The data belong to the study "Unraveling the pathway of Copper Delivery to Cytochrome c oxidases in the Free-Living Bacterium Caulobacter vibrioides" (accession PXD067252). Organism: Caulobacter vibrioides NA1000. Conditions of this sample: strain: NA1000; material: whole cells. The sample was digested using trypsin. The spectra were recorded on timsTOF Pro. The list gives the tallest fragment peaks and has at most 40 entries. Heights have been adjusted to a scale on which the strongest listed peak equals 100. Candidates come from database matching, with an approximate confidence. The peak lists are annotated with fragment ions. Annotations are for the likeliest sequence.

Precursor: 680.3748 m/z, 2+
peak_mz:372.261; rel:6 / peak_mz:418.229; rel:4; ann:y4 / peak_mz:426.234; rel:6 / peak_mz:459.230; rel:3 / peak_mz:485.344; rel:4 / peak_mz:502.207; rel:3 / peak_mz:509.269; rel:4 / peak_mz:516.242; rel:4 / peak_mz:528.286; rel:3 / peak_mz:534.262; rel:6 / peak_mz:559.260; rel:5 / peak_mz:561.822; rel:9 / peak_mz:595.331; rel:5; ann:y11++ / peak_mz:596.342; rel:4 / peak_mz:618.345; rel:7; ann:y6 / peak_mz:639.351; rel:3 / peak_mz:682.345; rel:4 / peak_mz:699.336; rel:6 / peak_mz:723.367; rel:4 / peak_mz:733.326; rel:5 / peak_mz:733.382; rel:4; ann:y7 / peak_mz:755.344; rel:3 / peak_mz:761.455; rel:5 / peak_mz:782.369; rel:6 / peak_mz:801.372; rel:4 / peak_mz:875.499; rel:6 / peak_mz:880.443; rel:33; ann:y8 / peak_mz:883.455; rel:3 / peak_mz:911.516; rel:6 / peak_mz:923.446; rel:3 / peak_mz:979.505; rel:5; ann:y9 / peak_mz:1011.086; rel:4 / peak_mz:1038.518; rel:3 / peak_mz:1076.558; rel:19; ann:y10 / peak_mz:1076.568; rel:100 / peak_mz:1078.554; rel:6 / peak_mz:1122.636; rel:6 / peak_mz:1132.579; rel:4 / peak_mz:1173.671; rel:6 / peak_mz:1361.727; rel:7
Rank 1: IGLPVFDTVAEAK
Match probability: 99%
Modifications: none
Molecular formula: C63H102N14O19
Calculated monoisotopic mass: 1358.7446 Da
Error: -7.0 ppm
Share of listed intensity explained: 24%
Bond coverage: 7 of 12
Taxon: Caulobacter vibrioides
Neutral mass: 1358.735 Da
Order not shown by the fragments: I1-G2, T8-V9, A10-K13